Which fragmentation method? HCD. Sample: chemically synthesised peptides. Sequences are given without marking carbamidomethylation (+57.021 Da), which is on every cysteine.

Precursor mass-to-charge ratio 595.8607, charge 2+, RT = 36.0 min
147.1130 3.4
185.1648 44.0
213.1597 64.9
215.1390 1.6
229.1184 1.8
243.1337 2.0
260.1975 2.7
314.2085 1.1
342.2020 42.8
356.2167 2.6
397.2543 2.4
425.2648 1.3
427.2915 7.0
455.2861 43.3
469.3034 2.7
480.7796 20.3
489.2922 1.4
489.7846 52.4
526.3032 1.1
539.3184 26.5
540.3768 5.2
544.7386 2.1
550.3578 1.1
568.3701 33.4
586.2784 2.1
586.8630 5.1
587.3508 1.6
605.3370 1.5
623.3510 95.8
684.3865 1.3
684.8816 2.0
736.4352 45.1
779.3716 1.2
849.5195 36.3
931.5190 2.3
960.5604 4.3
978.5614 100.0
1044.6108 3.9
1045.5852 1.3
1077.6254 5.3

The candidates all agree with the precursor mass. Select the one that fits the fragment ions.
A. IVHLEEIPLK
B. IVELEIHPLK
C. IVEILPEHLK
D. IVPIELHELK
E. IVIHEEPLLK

Answer: C

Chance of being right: 99%
Peak annotations:
147.1130,y1
185.1648,a2
213.1597,b2
215.1390,internal EI-CO
229.1184,internal VE
243.1337,internal EI
260.1975,y2
314.2085,a3
342.2020,b3
356.2167,internal EIL
397.2543,y3
425.2648,y7++
427.2915,a4
455.2861,b4
480.7796,y8-H2O++
489.7846,y8++
526.3032,y4
539.3184,y9++
540.3768,a5
550.3578,b5-H2O
568.3701,b5
587.3508,precursor-NH3++
605.3370,y5-H2O
623.3510,y5
736.4352,y6
849.5195,y7
931.5190,b8
978.5614,y8
1044.6108,b9
1077.6254,y9